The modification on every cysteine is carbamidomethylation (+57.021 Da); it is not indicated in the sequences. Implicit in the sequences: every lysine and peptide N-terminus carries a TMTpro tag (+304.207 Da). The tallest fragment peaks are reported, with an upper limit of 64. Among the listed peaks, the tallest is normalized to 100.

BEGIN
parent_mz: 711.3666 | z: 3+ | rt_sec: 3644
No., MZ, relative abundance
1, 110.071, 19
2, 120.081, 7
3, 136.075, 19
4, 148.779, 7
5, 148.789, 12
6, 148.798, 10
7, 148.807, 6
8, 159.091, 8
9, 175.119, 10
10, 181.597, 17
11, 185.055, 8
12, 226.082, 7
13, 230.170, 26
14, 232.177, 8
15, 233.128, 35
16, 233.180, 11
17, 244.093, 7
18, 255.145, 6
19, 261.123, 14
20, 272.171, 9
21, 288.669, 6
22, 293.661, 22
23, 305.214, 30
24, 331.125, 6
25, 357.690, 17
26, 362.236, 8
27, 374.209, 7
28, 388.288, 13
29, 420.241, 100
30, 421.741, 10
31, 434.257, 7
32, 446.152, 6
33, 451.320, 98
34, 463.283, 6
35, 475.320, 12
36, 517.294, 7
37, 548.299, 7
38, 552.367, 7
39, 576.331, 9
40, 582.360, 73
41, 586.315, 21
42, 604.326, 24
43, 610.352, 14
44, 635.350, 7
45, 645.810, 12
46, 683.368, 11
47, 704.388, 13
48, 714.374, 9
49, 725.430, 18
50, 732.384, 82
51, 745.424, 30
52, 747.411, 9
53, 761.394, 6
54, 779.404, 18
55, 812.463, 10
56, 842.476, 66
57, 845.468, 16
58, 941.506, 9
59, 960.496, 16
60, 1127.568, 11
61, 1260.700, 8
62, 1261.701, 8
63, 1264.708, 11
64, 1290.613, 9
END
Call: DPSQIDSNEPYMK (99%)
Modified residues: only the fixed ones
Error: +1.3 ppm
Explained intensity: 62%
Bond coverage: 10 of 12
Source protein: Eukaryotic translation initiation factor 3 subunit I (Eif3i, Q9QZD9)
Protein's organism: Mus musculus
Observed mass: 2131.078 Da
Residues the ladder does not order: S7-E9
Peak assignments: immonium Y = 136.08, internal NE-H2O = 226.08, internal PY-CO = 233.13, internal NE = 244.09, internal PY = 261.12, tag ion = 305.21, internal SNE = 331.13, b1 = 420.24, y4(2+) = 421.74, internal DSNE = 446.15, y1 = 451.32, b2 = 517.29, a3 = 576.33, y2 = 582.36, b3-H2O = 586.32, b3 = 604.33, a4 = 704.39, b4-H2O = 714.37, b4 = 732.38, y3 = 745.42, y4 = 842.48, b5 = 845.47, b6 = 960.50, b9 = 1290.61

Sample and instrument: Sample species: Mus musculus. Conditions of this sample: material: liver; mixed channels: liver from 8 mouse strains (129S1/SvImJ, A/J, C57BL/6J, CAST/EiJ, NOD/ShiLtJ, NZO/HlLtJ, PWK/PhJ, WSB/EiJ). The protein sample was treated with trypsin for digestion. The peptide ions were fragmented by HCD; the mass spectrometer was Orbitrap Eclipse.